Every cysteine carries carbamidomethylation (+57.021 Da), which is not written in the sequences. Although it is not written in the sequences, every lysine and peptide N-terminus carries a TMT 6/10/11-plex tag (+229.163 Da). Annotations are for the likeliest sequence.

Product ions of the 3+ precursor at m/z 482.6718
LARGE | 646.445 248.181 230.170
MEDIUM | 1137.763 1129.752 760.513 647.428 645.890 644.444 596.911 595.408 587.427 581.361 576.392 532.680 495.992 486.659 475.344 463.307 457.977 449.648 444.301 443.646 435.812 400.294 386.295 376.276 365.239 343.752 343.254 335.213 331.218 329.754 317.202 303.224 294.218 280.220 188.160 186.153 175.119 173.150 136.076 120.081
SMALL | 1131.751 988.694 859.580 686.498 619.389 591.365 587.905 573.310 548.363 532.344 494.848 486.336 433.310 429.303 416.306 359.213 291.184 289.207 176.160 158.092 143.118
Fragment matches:
- cleaved tag, 230.17
- b_1++, 294.22
- b_2++, 343.75
- y_1, 376.28
- b_4++, 435.81
- y_2, 475.34
- b_5++, 486.34
- y_3, 576.39
- b_1, 587.43
- b_2, 686.50
- y_5, 760.51
- y_6, 859.58
Proposed sequence: KVALTVK (likely) or KVAITVK (long shot)
Neutral mass: 1444.994 Da

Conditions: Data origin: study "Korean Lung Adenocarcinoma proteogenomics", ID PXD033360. The sample originates from Homo sapiens. Sample conditions: material: lung tissue; clinical group: never-smoker lung adenocarcinoma without EGFR or ALK alteration; extract: tryptic peptides, high-pH reversed-phase fraction, global proteome; fraction: 7. Protein cleavage by trypsin. Instrument: Q Exactive, HCD.